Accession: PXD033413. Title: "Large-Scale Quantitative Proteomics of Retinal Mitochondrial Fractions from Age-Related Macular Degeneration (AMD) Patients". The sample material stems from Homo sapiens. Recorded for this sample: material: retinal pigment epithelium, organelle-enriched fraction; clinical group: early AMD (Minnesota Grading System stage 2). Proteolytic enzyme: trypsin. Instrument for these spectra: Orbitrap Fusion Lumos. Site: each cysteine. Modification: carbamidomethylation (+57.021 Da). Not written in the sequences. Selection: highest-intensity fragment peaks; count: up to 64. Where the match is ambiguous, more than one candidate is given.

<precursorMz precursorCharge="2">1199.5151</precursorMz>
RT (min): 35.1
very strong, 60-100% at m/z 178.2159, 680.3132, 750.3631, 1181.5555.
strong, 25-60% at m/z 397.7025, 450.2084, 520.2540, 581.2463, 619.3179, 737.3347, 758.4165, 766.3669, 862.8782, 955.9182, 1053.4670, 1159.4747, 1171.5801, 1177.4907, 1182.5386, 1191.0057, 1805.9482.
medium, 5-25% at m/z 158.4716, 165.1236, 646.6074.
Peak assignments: 766.3669 y6, 862.8782 y14 2+, 955.9182 y16 2+, 1159.4747 b10, 1191.0057 p-NH3 2+
What it could be:
1) TQEEGEERAESEQEAYLRED (60%)